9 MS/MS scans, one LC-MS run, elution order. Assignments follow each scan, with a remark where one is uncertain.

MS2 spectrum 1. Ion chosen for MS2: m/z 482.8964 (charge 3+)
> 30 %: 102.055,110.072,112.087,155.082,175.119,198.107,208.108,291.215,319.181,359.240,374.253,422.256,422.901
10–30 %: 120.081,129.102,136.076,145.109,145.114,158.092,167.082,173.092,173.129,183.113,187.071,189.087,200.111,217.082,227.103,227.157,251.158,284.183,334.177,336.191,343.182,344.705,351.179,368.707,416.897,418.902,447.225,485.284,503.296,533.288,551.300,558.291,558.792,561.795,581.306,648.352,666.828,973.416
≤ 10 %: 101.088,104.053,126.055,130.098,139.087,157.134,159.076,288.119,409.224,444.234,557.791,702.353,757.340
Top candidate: unidentified

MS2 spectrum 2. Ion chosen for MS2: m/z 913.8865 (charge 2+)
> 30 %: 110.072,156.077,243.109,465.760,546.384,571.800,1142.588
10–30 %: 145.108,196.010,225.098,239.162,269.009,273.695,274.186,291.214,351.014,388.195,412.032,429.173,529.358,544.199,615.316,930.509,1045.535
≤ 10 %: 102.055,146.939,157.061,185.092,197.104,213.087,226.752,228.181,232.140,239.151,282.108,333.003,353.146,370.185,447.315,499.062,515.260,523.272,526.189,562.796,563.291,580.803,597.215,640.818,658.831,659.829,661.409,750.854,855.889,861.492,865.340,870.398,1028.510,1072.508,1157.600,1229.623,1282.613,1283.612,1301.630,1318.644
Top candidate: unidentified

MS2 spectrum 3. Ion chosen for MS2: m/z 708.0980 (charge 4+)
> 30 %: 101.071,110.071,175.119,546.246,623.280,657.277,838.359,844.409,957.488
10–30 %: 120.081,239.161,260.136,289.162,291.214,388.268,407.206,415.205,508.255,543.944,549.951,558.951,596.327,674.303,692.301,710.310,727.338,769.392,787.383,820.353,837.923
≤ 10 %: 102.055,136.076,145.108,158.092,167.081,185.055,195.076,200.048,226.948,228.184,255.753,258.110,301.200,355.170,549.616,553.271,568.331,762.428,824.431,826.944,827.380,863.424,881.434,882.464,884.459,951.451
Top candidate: no reliable match

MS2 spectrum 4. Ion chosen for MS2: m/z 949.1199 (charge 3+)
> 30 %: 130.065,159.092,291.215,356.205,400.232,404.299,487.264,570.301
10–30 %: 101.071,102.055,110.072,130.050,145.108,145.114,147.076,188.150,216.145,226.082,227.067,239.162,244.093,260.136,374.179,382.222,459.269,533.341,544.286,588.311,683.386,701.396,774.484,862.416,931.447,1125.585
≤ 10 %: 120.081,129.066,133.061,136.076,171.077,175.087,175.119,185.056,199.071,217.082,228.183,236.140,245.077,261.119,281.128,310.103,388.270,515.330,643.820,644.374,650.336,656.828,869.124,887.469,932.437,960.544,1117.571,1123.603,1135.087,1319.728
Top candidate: no confident match

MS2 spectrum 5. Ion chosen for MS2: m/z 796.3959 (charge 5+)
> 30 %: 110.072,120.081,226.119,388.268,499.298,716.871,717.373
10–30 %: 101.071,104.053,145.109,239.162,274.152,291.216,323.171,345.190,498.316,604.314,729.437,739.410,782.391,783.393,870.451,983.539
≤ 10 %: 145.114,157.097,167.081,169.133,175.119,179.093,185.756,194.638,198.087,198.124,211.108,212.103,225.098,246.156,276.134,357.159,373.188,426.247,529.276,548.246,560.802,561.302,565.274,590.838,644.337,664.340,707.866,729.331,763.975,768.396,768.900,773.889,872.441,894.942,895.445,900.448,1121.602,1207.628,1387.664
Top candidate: unidentified

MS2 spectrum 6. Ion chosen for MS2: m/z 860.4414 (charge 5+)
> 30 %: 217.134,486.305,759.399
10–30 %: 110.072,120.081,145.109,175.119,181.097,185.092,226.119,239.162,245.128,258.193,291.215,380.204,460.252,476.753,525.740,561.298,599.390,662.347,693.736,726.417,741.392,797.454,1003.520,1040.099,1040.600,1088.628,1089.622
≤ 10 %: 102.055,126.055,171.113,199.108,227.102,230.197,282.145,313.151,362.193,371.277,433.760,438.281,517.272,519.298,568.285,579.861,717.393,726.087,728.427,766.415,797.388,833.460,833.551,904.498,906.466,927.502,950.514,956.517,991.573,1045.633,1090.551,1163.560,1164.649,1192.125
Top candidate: not identified

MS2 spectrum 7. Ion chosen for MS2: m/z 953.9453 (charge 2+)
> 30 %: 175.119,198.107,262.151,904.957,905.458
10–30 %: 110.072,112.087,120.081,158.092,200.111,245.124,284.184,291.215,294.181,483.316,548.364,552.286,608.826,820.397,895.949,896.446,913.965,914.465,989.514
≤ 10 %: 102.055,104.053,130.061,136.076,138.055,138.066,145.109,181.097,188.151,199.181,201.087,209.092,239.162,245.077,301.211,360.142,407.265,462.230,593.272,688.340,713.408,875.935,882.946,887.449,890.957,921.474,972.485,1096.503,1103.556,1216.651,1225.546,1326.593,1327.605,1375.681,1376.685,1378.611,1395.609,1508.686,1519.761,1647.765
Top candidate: no confident match

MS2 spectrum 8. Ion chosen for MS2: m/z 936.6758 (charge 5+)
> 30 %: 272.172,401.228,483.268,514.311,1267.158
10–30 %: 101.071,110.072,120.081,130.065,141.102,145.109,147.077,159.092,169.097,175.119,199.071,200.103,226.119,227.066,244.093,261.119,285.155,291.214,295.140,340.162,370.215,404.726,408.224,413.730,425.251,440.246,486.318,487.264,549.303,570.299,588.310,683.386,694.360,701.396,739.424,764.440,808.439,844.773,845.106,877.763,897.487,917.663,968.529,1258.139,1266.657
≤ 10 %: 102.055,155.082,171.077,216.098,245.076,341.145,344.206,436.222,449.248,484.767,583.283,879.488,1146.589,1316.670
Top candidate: unknown

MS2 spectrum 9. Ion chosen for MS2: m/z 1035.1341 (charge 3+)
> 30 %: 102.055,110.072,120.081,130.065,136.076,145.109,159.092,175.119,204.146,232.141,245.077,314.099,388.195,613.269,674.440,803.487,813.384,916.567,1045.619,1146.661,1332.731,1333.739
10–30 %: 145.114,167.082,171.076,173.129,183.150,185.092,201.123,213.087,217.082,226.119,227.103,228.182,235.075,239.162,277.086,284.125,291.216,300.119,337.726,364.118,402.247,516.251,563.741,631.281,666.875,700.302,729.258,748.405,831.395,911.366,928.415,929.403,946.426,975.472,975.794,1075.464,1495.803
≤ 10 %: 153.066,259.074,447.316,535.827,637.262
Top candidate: unidentified

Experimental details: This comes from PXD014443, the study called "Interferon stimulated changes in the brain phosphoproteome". The sample is from Mus musculus. The sample: material: primary astrocytes; extract: singly phosphorylated peptides; fraction: 2. Proteolytic enzyme: trypsin. Measurements were performed with Q Exactive as the instrument.